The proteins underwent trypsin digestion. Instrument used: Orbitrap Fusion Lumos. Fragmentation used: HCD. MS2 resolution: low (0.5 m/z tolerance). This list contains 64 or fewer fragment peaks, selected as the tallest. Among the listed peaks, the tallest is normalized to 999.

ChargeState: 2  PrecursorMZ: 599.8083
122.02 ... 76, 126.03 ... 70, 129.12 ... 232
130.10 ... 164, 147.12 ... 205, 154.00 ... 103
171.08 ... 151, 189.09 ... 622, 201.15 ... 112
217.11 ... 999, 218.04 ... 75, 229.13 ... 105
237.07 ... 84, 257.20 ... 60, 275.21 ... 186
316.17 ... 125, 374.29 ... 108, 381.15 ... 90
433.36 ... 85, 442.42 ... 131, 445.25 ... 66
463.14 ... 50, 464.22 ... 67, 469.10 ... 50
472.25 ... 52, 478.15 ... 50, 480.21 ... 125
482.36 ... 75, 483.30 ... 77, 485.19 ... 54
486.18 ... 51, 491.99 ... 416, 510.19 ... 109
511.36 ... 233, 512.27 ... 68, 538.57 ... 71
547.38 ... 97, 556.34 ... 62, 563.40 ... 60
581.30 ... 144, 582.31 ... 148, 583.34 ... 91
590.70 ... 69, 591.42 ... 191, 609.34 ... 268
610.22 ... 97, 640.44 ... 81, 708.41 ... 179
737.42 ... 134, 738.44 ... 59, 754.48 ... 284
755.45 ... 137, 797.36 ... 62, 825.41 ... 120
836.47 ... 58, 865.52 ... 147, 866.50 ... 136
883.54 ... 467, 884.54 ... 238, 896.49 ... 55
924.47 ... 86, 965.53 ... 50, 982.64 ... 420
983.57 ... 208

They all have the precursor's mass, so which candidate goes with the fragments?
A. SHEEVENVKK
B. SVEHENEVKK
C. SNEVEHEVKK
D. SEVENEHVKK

Option D, SEVENEHVKK. b and y ions matched in the spectrum: 9 for A, 11 for B, 8 for C and 17 for D.

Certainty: secure, 99%
Labelled peaks:
ion	m/z
y1-H2O	129.12
y1	147.12
a2	189.09
b2	217.11
y2-H2O	257.20
y2	275.21
b3	316.17
y3	374.29
y7++	442.42
b4	445.25
y8++	491.99
y4	511.36
y4 isotope	512.27
y9++	556.34
y5	640.44
y6-NH3	737.42
y6-NH3 isotope	738.44
y6	754.48
y6 isotope	755.45
a7	797.36
b7	825.41
y7-H2O	865.52
y7	883.54
y7 isotope	884.54
a8	896.49
b8	924.47
y8-NH3	965.53
y8	982.64
y8 isotope	983.57